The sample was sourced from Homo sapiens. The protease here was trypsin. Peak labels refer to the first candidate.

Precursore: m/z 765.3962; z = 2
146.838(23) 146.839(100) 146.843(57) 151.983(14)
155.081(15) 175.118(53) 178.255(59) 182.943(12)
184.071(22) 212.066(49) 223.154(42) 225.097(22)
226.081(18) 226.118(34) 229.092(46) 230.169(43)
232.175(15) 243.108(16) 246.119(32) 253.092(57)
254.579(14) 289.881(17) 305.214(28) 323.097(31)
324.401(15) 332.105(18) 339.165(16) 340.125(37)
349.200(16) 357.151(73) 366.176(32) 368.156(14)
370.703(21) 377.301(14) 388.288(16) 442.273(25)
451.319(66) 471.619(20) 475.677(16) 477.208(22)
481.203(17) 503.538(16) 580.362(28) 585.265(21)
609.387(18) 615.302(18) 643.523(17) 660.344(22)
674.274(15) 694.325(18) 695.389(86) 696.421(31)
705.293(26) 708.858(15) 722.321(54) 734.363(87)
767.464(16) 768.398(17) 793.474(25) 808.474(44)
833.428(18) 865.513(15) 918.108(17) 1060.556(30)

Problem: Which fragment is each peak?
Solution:
y(1): 451.319
y(2): 580.362
y(3): 695.389
y(4): 808.474
y(6): 1060.556
b(2): 229.092
b(3): 357.151
b(5): 585.265
b(6): 722.321
b(2)-NH3: 212.066
b(3)-NH3: 340.125
b(6)-NH3: 705.293
a(6): 694.325
int. IDH: 366.176
int. DHID: 481.203
cleaved tag: 305.214

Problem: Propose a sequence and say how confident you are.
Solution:
  NNQIDHIDEK[TMTpro], 99%

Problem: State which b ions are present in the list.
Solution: b2, b3, b5 and b6.

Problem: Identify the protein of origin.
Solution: Lumican (LUM, P51884), residues 75 to 84.